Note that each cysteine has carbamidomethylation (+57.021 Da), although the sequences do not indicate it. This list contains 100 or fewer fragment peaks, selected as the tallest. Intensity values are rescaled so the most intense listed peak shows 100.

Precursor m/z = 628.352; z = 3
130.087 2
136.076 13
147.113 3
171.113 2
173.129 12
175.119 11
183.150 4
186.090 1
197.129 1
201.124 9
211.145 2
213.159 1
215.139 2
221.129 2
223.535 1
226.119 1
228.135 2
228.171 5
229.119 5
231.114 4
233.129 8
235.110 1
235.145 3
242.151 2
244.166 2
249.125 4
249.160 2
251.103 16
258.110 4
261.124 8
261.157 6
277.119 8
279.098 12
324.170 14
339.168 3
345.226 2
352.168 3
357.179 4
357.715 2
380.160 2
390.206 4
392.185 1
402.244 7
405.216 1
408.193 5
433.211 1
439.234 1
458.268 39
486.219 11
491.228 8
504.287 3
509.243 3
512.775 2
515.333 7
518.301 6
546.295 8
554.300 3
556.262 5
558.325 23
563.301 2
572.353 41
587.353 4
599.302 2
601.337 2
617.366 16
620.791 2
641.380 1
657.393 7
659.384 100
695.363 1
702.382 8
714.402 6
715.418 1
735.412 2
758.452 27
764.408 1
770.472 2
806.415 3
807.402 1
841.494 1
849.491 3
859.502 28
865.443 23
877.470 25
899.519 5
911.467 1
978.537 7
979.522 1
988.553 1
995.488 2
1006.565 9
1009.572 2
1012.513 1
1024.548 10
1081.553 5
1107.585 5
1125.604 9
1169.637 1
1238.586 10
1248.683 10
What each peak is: 175.119 [y1] | 402.244 [y3] | 515.333 [y4] | 572.353 [y5] | 659.384 [y6] | 758.452 [y7] | 859.502 [y8] | 1006.565 [y9] | 1169.637 [y10] | 228.171 [b2] | 504.287 [b4] | 617.366 [b5] | 357.715 [b6²⁺] | 877.470 [b7] | 1024.548 [b8] | 512.775 [b8²⁺] | 1125.604 [b9] | 563.301 [b9²⁺] | 641.380 [y6-H2O] | 841.494 [y8-H2O] | 988.553 [y9-H2O] | 1248.683 [y11-H2O] | 211.145 [b2-NH3] | 1107.585 [b9-H2O] | 554.300 [b9-H2O²⁺] | 849.491 [a7] | 171.113 [internal-GI] | 173.129 [internal-TV-CO] | 201.124 [internal-TV] | 221.129 [internal-FT-CO] | 228.135 [internal-QV] | 231.114 [internal-FT-H2O] | 233.129 [internal-PY-CO] | 242.151 [internal-IQ] | 249.125 [internal-FT] | 261.124 [internal-PY] | 277.119 [internal-FE] | 390.206 [internal-FEI] | 405.216 [internal-KFE] | 408.193 [internal-PYF] | 509.243 [internal-PYFT] | 518.301 [internal-KFEI] | 136.076 [immonium Y]
Plausible peptides:
- VKFEIPYFTVSGIQVR	very strong
Monoisotopic mass: 1882.0353 Da | Intensity explained: 59% | Bond coverage: 12 of 15 | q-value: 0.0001 | Observed mass: 1882.034 Da | Stretches of unproven order: V1-K2, F3-E4, Q14-V15

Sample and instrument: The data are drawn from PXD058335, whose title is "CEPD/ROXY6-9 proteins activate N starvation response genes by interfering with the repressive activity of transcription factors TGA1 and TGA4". Sample species: Arabidopsis thaliana. Sample details: strain: Col-0; material: root; treatment: biotin 150 µM, 1 h; extract: streptavidin pull-down of biotinylated proteins. Proteolytic enzyme: trypsin. Acquired on Q Exactive HF. The software merged each recognised isotope cluster into one peak at charge 1.